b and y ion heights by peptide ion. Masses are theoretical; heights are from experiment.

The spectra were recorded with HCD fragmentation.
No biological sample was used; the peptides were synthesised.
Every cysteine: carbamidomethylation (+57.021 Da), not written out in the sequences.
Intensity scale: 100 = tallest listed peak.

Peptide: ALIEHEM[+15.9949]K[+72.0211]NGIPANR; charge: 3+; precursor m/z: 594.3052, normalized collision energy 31
175.119|20 <y1+>
185.128|11 <b2+>
229.130|19 <y4++>
285.672|1 <y5++>
289.162|5 <y2+>
298.213|3 <b3+>
360.199|4 <y3+>
427.255|1 <b4+>
457.252|100 <y4+>
471.262|1 <y8++>
520.758|1 <b8++>
544.779|1 <y9++>
564.314|2 <b5+>
570.336|3 <y5+>
577.779|1 <b9++>
606.290|7 <b10++>
609.301|2 <y10++>
627.357|8 <y6+>
662.832|1 <b11++>
677.830|3 <y11++>
693.357|4 <b6+>
741.400|5 <y7+>
742.352|4 <y12++>
798.894|2 <y13++>
840.392|5 <b7+>
855.436|1 <y14++>
941.516|1 <y8+>
1040.508|3 <b8+>
1088.552|1 <y9+>
1154.551|2 <b9+>
1211.573|9 <b10+>
1217.594|1 <y10+>
1324.657|1 <b11+>
1354.653|1 <y11+>

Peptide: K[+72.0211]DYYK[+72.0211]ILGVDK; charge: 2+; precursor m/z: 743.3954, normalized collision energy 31
147.113|100 <y1+>
262.140|36 <y2+>
266.160|2 <y5++>
316.150|90 <b2+>
361.208|18 <y3+>
418.230|70 <y4+>
422.761|5 <y7++>
479.214|61 <b3+>
504.292|13 <y8++>
531.314|41 <y5+>
612.829|2 <b9++>
643.337|11 <y10++>
644.398|36 <y6+>
842.393|21 <b5+>
844.514|20 <y7+>
1007.577|18 <y8+>
1170.641|20 <y9+>
1285.667|27 <y10+>

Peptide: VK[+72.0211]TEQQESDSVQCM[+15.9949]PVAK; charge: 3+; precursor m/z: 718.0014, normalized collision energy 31
147.113|100 <y1+>
159.113|6 <y3++>
201.123|5 <b3++>
218.150|8 <y2+>
300.192|19 <b2+>
317.218|3 <y3+>
329.674|14 <b5++>
393.703|11 <b6++>
401.239|15 <b3+>
414.271|22 <y4+>
458.225|12 <b7++>
501.741|6 <b8++>
530.282|6 <b4+>
559.254|8 <b9++>
575.765|2 <y10++>
602.770|2 <b10++>
658.341|13 <b5+>
716.334|2 <b12++>
721.337|22 <y6+>
747.832|65 <y13++>
786.399|3 <b6+>
811.861|4 <y14++>
915.442|2 <b7+>
967.927|1 <b16++>
1002.474|8 <b8+>
1117.501|2 <b9+>
1204.533|1 <b10+>

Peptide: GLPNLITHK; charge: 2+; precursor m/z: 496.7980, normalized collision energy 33
147.113|19 <y1+>
171.113|12 <b2+>
268.166|2 <b3+>
284.172|14 <y2+>
363.219|2 <y6++>
385.219|24 <y3+>
411.745|100 <y7++>
498.303|16 <y4+>
611.388|24 <y5+>
725.430|40 <y6+>
822.483|54 <y7+>

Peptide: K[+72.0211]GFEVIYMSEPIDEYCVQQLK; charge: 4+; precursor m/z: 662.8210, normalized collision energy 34
147.113|100 <y1+>
258.145|96 <b2+>
260.197|25 <y2+>
388.255|46 <y3+>
405.213|57 <b3+>
516.314|33 <y4+>
633.324|24 <b5+>

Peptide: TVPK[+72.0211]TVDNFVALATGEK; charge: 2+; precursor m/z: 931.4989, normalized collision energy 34
147.113|15 <y1+>
201.123|11 <b2+>
276.155|4 <y2+>
298.176|100 <b3+>
333.177|27 <y3+>
434.225|47 <y4+>
498.292|17 <b4+>
505.262|43 <y5+>
618.346|26 <y6+>
689.383|50 <y7+>
782.914|4 <y14++>
788.451|30 <y8+>
831.441|74 <y15++>
935.520|15 <y9+>
1049.563|28 <y10+>
1164.589|41 <y11+>
1263.658|37 <y12+>
1364.706|74 <y13+>
1564.822|10 <y14+>
1661.875|12 <y15+>

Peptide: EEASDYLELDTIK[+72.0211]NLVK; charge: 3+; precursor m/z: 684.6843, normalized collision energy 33
147.113|32 <y1+>
246.181|26 <y2+>
259.092|16 <b2+>
330.130|7 <b3+>
337.216|1 <y5++>
359.265|11 <y3+>
393.758|8 <y6++>
417.162|2 <b4+>
444.282|1 <y7++>
473.308|38 <y4+>
532.189|11 <b5+>
558.337|1 <y9++>
673.424|100 <y5+>
695.252|27 <b6+>
786.508|40 <y6+>
808.336|17 <b7+>
887.556|47 <y7+>
937.379|15 <b8+>
1002.583|71 <y8+>
1050.463|2 <b9+>
1115.667|28 <y9+>
1165.490|1 <b10+>
1244.710|15 <y10+>
1266.537|2 <b11+>
1357.794|2 <y11+>

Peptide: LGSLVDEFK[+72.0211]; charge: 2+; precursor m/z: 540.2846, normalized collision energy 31
171.113|65 <b2+>
258.145|50 <b3+>
366.202|1 <y2+>
371.229|4 <b4+>
470.297|1 <b5+>
483.743|1 <y8++>
495.245|24 <y3+>
585.324|2 <b6+>
610.272|56 <y4+>
709.340|98 <y5+>
822.424|28 <y6+>
909.456|43 <y7+>
966.478|100 <y8+>

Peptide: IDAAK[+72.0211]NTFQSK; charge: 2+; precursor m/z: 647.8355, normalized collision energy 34
147.113|21 <y1+>
229.118|100 <b2+>
234.145|32 <y2+>
300.155|54 <b3+>
362.203|27 <y3+>
371.193|9 <b4+>
462.743|9 <y7++>
498.261|3 <y8++>
509.272|33 <y4+>
610.320|34 <y5+>
724.362|88 <y6+>
924.479|67 <y7+>
995.516|39 <y8+>
1066.553|46 <y9+>
1181.580|46 <y10+>

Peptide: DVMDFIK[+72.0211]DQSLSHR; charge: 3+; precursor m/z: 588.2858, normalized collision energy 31
175.119|86 <y1+>
200.109|7 <y3++>
215.103|100 <b2+>
312.178|34 <y2+>
364.196|1 <y6++>
399.210|78 <y3+>
461.223|4 <b7++>
512.294|21 <y4+>
521.767|52 <y8++>
578.309|43 <y9++>
599.326|40 <y5+>
608.238|1 <b5+>
651.844|28 <y10++>
709.357|38 <y11++>
721.323|2 <b6+>
727.385|46 <y6+>
774.877|39 <y12++>
824.412|6 <y13++>
842.411|94 <y7+>
1042.528|78 <y8+>
1155.612|16 <y9+>
1302.680|3 <y10+>
1417.707|1 <y11+>

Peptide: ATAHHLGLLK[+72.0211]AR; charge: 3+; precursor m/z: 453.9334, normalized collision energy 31
173.092|29 <b2+>
175.119|100 <y1+>
223.640|3 <y3++>
246.156|16 <y2+>
280.182|44 <y4++>
344.680|12 <b7++>
365.235|6 <y6++>
381.188|12 <b4+>
401.222|28 <b8++>
421.777|9 <y7++>
446.272|50 <y3+>
490.306|22 <y8++>
518.247|22 <b5+>
557.822|4 <b10++>
558.835|26 <y9++>
559.356|60 <y4+>
594.354|36 <y10++>
631.331|1 <b6+>
644.878|25 <y11++>
672.440|13 <y5+>
688.353|13 <b7+>
729.462|40 <y6+>
801.437|13 <b8+>
842.546|28 <y7+>
979.605|10 <y8+>

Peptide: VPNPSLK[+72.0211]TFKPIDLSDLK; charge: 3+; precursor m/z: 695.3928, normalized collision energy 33
147.113|44 <y1+>
197.128|24 <b2+>
260.197|59 <y2+>
311.171|12 <b3+>
375.224|8 <y3+>
408.224|8 <b4+>
450.755|6 <y8++>
462.256|12 <y4+>
514.803|6 <y9++>
575.340|23 <y5+>
638.861|7 <y11++>
690.367|15 <y6+>
738.919|14 <y12++>
795.461|12 <y13++>
803.451|5 <y7+>
808.456|5 <b7+>
838.977|14 <y14++>
887.503|100 <y15++>
900.504|84 <y8+>
944.525|27 <y16++>
993.051|8 <y17++>
1028.599|13 <y9+>
1056.572|4 <b9+>
1175.667|10 <y10+>
1276.715|20 <y11+>
1476.831|10 <y12+>

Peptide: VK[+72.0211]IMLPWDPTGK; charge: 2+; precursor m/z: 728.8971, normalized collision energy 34
147.113|11 <y1+>
204.134|10 <y2+>
300.192|87 <b2+>
305.182|4 <y3+>
402.235|91 <y4+>
413.276|41 <b3+>
517.262|16 <y5+>
544.316|12 <b4+>
657.400|2 <b5+>
703.341|5 <y6+>
800.394|100 <y7+>
913.478|21 <y8+>
1044.518|24 <y9+>
1157.602|36 <y10+>